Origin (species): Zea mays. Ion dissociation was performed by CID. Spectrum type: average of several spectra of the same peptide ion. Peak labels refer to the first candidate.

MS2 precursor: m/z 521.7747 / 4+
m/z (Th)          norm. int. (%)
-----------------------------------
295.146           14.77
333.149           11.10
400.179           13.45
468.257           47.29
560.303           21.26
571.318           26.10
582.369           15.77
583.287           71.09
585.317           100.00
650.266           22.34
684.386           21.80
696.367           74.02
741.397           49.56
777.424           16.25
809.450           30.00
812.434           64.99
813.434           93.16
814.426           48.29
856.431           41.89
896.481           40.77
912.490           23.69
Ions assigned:
| m/z | ion |
|---|---|
| 468.257 | y4 |
| 583.287 | y5 |
| 696.367 | y6 |
| 809.450 | y7 |
| 896.481 | y8 |
| 585.317 | b5 |
| 684.386 | b6 |
| 741.397 | b7 |
| 856.431 | b8 |
| 295.146 | y2-NH3 |
| 333.149 | int FNA |
Potential peptides:
  KEVLDVGDFNASLLDGVHR (very strong, 99%)
Molecular formula: C91H146N26O30; Backbone bonds with an ion: 9 of 18